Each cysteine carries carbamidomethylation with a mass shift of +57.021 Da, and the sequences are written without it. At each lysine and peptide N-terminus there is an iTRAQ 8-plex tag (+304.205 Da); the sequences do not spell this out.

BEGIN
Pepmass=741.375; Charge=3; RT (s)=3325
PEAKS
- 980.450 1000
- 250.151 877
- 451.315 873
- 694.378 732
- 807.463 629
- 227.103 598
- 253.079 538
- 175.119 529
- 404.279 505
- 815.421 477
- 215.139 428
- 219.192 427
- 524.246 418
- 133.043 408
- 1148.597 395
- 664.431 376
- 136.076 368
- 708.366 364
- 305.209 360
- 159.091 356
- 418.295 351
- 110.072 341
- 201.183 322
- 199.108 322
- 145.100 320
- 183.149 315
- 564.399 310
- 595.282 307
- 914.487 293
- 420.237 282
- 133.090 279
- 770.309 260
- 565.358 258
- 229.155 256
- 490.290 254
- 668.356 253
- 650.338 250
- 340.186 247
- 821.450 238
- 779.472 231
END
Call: DFTFVCPTEIIAFSDR
Estimated confidence: 0.99
Chemical formula: C94[13C]7H152N23[15N]O30S
Intensity explained: 26%
Bond coverage: 10 of 15
From protein: thioredoxin-dependent peroxiredoxin (C7M84_012084, D0FH89)
Species: Penaeus vannamei
Neutral mass: 2221.103 Da
Specificity: one end was not made by the enzyme
Residues whose order the peaks leave open: F2-T3, P7-E9, F13-D15
Annotation: 175.119 = y1 +R, 524.246 = y4 +FSD, 595.282 = y5 +A, 708.366 = y6 +I, 821.450 = y7 +I, 1148.597 = y10 +PTE, 420.237 = b1 +D, 668.356 = b3 +FT, 815.421 = b4 +F, 914.487 = b5 +V, 650.338 = b3-H2O, 133.043 = imm(C(cam))

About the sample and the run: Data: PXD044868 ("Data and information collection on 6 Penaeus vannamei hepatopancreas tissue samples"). Origin (species): Penaeus vannamei. Conditions of this sample: material: hepatopancreas; treatment: white spot syndrome virus infection; time: 12 h post infection. Cleaved with trypsin. The peptides were measured on Q Exactive HF.